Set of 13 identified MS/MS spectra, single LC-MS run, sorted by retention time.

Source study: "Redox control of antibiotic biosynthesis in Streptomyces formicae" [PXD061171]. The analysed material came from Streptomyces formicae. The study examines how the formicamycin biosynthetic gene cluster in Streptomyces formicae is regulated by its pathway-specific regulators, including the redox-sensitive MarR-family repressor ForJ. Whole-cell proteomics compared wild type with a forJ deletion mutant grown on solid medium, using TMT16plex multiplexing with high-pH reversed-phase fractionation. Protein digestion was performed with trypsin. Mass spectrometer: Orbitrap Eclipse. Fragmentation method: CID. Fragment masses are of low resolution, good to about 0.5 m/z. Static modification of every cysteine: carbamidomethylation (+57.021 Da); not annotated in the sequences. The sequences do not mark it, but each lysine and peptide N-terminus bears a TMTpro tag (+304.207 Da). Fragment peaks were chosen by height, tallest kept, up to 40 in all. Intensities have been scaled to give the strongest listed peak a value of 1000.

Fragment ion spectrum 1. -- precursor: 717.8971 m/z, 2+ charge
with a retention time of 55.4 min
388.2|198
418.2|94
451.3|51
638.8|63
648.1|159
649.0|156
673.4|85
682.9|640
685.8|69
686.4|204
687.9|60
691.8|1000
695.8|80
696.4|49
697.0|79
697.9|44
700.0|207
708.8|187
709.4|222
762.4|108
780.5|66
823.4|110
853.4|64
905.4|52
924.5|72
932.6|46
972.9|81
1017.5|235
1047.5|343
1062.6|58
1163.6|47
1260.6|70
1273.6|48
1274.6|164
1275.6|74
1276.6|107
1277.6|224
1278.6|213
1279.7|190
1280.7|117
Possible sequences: {"ITNEVADVNR": "99%"}
Mods: only the fixed ones
Precursor error: -0.2 ppm
Protein: GMP synthase [glutamine-hydrolyzing] (guaA, A0ABY3WJW7)
Observed mass: 1433.780 Da
Fragment annotation:
388.2	y3
673.4	y6
1017.5	y9
418.2	b1
762.4	b4
932.6	b6
1047.5	b7
1260.6	b9
708.8	parent-H2O^2+

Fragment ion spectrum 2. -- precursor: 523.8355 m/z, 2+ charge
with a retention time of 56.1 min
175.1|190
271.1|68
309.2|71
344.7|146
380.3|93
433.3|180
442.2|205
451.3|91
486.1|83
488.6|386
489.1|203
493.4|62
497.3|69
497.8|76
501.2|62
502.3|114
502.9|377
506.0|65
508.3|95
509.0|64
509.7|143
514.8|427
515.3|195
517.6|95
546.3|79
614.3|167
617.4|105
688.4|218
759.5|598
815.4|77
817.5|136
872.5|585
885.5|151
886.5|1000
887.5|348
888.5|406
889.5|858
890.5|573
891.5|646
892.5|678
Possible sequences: {"QLAAAIR": "95%"}
Mods: only the fixed ones
Precursor error: -0.4 ppm
Observed mass: 1045.656 Da
Fragment annotation:
175.1	y1
501.2	y5
614.3	y6
433.3	b1
546.3	b2
617.4	b3
688.4	b4
759.5	b5
872.5	b6
271.1	y2-NH3
514.8	parent-H2O^2+

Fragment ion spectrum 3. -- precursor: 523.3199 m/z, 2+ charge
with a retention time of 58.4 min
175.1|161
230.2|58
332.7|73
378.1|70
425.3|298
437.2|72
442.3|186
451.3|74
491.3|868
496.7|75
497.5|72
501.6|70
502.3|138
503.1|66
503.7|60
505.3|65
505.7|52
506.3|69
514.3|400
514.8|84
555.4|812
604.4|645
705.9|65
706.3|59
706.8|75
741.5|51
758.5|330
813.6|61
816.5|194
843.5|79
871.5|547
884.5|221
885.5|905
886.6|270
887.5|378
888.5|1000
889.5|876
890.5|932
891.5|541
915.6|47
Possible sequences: {"GELPGIR": "95%"}
Mods: only the fixed ones
Precursor error: +0.0 ppm
Observed mass: 1044.625 Da
Fragment annotation:
175.1	y1
442.3	y4
555.4	y5
491.3	b2
604.4	b3
758.5	b5
871.5	b6
425.3	y4-NH3
843.5	a6
514.3	parent-H2O^2+

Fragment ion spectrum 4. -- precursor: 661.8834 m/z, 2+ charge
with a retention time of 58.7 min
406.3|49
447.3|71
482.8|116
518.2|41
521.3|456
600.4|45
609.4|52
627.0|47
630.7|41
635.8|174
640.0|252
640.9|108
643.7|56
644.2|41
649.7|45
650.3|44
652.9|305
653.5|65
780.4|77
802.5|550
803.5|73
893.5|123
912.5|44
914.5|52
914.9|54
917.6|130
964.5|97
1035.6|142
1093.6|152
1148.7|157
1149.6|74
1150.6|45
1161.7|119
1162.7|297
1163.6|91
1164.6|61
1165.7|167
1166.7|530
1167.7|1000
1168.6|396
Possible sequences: {"TDTTGIAALR": "99%"}
Mods: only the fixed ones
Precursor error: -0.3 ppm
Protein: Sugar phosphate isomerase/epimerase (KY5_6936, A0A291QKF3)
Observed mass: 1321.752 Da
Fragment annotation:
600.4	y6
802.5	y8
917.6	y9
406.3	b1
521.3	b2
780.4	b5
893.5	b6
964.5	b7
1035.6	b8
1148.7	b9
652.9	parent-H2O^2+
803.5	y8 iso1
1149.6	b9 iso1

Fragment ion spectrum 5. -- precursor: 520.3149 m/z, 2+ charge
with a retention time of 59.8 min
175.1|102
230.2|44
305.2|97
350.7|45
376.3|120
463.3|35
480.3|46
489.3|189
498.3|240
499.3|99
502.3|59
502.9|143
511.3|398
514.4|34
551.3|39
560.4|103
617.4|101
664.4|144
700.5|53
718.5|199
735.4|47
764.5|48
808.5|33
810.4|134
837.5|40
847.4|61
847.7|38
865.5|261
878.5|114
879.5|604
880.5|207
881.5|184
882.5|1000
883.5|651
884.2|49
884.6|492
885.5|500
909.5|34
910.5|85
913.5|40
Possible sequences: {"ALAGTFR": "99%"}
Mods: only the fixed ones
Precursor error: +0.6 ppm
Protein: Aldehyde dehydrogenase (KY5_2591, A0A291Q7D2)
Observed mass: 1038.615 Da
Fragment annotation:
175.1	y1
480.3	y4
551.3	y5
664.4	y6
376.3	b1
489.3	b2
560.4	b3
617.4	b4
718.5	b5
865.5	b6
305.2	y2-NH3
463.3	y4-NH3
700.5	b5-H2O
837.5	a6
511.3	parent-H2O^2+

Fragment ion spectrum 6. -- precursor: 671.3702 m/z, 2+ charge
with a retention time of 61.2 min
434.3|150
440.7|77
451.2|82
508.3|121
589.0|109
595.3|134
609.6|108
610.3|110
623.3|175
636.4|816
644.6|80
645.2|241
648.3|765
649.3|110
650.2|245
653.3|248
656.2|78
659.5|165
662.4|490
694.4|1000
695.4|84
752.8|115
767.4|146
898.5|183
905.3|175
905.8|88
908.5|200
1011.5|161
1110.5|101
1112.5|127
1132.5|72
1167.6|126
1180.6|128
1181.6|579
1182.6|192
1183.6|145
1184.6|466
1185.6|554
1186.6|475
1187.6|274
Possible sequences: {"EVDSYIVGR": "99%"}
Mods: only the fixed ones
Precursor error: -0.2 ppm
Protein: ATP synthase gamma chain (atpG, A0A291QG19)
Observed mass: 1340.726 Da
Fragment annotation:
694.4	y6
908.5	y8
434.3	b1
648.3	b3
898.5	b5
1011.5	b6
1110.5	b7
1167.6	b8
662.4	parent-H2O^2+
649.3	b3 iso1
695.4	y6 iso1

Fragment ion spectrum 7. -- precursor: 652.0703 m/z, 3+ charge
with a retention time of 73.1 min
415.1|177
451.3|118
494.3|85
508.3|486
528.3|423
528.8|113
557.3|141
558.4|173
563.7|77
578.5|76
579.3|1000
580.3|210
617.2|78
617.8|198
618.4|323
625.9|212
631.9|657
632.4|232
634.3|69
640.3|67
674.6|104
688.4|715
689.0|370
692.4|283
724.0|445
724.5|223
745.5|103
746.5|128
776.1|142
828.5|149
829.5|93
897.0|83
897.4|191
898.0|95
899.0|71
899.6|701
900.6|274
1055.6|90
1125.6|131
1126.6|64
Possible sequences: {"TVLPIAPEHIAGK": "99%"}
Mods: only the fixed ones
Precursor error: -0.9 ppm
Protein: Nickel ABC transporter, periplasmic nickel-binding protein nikA2 (KY5_0784c, A0A291Q2H3)
Observed mass: 1953.189 Da
Fragment annotation:
451.3	y1
508.3	y2
579.3	y3
692.4	y4
829.5	y5
1055.6	y7
528.3	y7^2+
618.4	b3
828.5	b5
899.6	b6
1125.6	b8
631.9	b9^2+
688.4	b10^2+
724.0	b11^2+
580.3	y3 iso1
900.6	b6 iso1

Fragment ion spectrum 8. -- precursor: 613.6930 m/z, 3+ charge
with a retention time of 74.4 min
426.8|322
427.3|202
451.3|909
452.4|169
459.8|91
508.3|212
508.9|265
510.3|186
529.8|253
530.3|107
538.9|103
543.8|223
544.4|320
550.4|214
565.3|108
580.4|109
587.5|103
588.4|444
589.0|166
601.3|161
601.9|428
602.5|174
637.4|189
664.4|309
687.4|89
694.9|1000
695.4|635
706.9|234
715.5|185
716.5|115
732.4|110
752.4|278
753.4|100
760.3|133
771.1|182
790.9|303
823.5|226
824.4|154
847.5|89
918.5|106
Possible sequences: {"GVEAAWTGVNVK": "90%"}
Mods: only the fixed ones
Precursor error: +1.3 ppm
Protein: Neutral metalloproteinase (KY5_5585c, A0A291QGM5)
Observed mass: 1838.057 Da
Fragment annotation:
451.3	y1
550.4	y2
664.4	y3
732.4	b5
918.5	b6
459.8	b6^2+
510.3	b7^2+
538.9	b8^2+
588.4	b9^2+
694.9	b11^2+
452.4	y1 iso1

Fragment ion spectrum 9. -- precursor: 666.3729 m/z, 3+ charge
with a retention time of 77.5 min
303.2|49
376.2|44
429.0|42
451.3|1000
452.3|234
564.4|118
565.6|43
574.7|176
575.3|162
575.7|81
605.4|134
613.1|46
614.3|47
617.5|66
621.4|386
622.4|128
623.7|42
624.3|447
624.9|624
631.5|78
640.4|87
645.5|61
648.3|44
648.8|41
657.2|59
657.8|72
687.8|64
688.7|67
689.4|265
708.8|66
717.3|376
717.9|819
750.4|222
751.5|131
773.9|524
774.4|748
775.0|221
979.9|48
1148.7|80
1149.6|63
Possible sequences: {"ESGLNDDLVEGLK": "90%"}
Mods: only the fixed ones
Precursor error: -0.3 ppm
Protein: Sugar ABC transporter, sugar-binding protein (KY5_1999c, A0A291Q6B2)
Observed mass: 1996.097 Da
Fragment annotation:
451.3	y1
564.4	y2
621.4	y3
750.4	y4
1148.7	b8
574.7	b8^2+
624.3	b9^2+
717.3	b11^2+
773.9	b12^2+
452.3	y1 iso1
565.6	y2 iso1
622.4	y3 iso1
751.5	y4 iso1
1149.6	b8 iso1

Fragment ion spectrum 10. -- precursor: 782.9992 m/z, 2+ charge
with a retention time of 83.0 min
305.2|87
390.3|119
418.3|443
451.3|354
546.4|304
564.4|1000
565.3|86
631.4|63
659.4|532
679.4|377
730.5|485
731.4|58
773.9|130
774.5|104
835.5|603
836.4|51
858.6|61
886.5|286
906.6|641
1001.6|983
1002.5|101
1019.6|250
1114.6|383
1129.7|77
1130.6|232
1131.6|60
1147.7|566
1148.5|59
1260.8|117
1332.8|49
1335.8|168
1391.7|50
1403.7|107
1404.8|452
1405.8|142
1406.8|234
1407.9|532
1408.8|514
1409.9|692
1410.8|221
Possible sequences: {"IQIAGVDIK": "99%"}
Mods: only the fixed ones
Precursor error: -0.4 ppm
Protein: Protein-export membrane protein SecF (secF, A0A291Q488)
Observed mass: 1563.984 Da
Fragment annotation:
451.3	y1
564.4	y2
679.4	y3
835.5	y5
906.6	y6
1019.6	y7
1147.7	y8
418.3	b1
659.4	b3
730.5	b4
886.5	b6
1001.6	b7
1114.6	b8
1129.7	y8-H2O
1130.6	y8-NH3
390.3	a1
631.4	a3
858.6	a6
546.4	b2 or y2-H2O
773.9	parent-H2O^2+
565.3	y2 iso1
731.4	b4 iso1
836.4	y5 iso1
1002.5	b7 iso1
1131.6	y8-NH3 iso1
1148.5	y8 iso1

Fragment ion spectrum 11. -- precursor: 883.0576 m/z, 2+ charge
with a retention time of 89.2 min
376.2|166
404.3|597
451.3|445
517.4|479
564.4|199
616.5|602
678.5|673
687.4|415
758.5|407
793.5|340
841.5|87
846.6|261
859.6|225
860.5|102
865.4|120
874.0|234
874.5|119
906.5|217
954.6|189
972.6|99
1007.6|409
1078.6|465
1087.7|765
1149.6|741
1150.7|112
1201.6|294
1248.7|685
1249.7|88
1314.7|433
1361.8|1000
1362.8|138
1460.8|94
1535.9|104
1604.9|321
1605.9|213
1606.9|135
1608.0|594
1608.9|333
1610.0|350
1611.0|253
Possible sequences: {"VIVAATLDNLK": "99%"}
Mods: only the fixed ones
Precursor error: +0.0 ppm
Protein: DNA-directed RNA polymerase subunit beta' (rpoC, A0ABY3WDV2)
Observed mass: 1764.101 Da
Fragment annotation:
451.3	y1
564.4	y2
678.5	y3
793.5	y4
906.5	y5
1007.6	y6
1078.6	y7
1149.6	y8
1248.7	y9
1361.8	y10
404.3	b1
517.4	b2
616.5	b3
687.4	b4
758.5	b5
859.6	b6
972.6	b7
1087.7	b8
1201.6	b9
1314.7	b10
841.5	b6-H2O
954.6	b7-H2O
376.2	a1
874.0	parent-H2O^2+
860.5	b6 iso1
1150.7	y8 iso1
1249.7	y9 iso1
1362.8	y10 iso1

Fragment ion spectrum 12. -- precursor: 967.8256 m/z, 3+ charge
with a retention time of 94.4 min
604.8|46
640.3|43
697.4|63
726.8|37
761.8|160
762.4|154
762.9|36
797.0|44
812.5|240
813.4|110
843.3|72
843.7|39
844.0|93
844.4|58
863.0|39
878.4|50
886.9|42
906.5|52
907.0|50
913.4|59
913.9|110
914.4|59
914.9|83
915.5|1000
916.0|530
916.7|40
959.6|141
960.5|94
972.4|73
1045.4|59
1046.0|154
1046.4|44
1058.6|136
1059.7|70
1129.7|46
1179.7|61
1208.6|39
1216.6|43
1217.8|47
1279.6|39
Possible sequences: {"DNYPVDEAAGDAYSAVFPGIVTVAR": "90%"}
Mods: only the fixed ones
Precursor error: +1.1 ppm
Protein: S-adenosyl methyltransferase (KY5_7088, A0A291QKR7)
Observed mass: 2900.455 Da
Fragment annotation:
812.5	y8
959.6	y9
1058.6	y10
1129.7	y11
1216.6	y12
697.4	b3
1208.6	b8
1279.6	b9
761.8	b12^2+
843.3	b13^2+
886.9	b14^2+
913.9	b15-H2O^2+ or b15-NH3^2+
813.4	y8 iso1
960.5	y9 iso1
1059.7	y10 iso1

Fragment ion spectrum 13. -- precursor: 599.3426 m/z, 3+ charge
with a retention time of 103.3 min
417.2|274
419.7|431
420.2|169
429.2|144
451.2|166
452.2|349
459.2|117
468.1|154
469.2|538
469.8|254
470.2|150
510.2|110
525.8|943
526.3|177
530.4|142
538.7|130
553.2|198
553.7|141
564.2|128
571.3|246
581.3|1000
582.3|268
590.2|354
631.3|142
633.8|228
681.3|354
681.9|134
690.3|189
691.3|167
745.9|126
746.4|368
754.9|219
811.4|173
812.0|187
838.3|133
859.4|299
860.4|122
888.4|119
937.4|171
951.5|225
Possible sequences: {"TTLAM[+15.9949]VLDTLEIR": "90%"}
Mods: oxidation on M5
Precursor error: -1.4 ppm
Protein: DNA polymerase I (polA, A0A291Q672)
Observed mass: 1795.006 Da
Fragment annotation:
417.2	y3
530.4	y4
631.3	y5
746.4	y6
859.4	y7
553.2	y9^2+
838.3	b5
419.7	b5^2+
937.4	b6
469.2	b6^2+
525.8	b7^2+
633.8	b9^2+
690.3	b10^2+
754.9	b11^2+
811.4	b12^2+
681.3	b10-H2O^2+
745.9	b11-H2O^2+
860.4	y7 iso1